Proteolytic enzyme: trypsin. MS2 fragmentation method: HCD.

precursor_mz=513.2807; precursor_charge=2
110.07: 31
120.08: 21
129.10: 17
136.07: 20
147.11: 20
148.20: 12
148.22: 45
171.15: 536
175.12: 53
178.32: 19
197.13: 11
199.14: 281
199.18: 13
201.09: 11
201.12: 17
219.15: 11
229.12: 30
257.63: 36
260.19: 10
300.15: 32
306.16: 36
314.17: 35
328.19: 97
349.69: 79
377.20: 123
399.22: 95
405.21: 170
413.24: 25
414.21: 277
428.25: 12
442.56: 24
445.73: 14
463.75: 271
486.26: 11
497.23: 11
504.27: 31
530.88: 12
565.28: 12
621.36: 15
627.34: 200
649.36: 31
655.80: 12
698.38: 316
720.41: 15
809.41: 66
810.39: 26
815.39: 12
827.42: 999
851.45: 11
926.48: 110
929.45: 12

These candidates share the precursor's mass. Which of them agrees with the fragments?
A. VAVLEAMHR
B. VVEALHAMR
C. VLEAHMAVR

It's B: VVEALHAMR. b and y ions that find a matching peak: 5 for A, 16 for B and 5 for C.

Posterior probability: 99%
Assigned peaks: 175.12 y1; 306.16 y2; 377.20 y3; 257.63 y4++; 627.34 y5; 314.17 y5++; 698.38 y6; 349.69 y6++; 827.42 y7; 414.21 y7++; 926.48 y8; 463.75 y8++; 199.14 b2; 328.19 b3; 399.22 b4; 649.36 b6; 497.23 y4-NH3; 809.41 y7-H2O; 810.39 y7-NH3; 405.21 y7-H2O++; 171.15 a2; 504.27 precursor-H2O++; 201.09 int. EA; 201.12 int. VE-CO; 229.12 int. VE; 300.15 int. VEA; 413.24 int. VEAL; 110.07 immonium H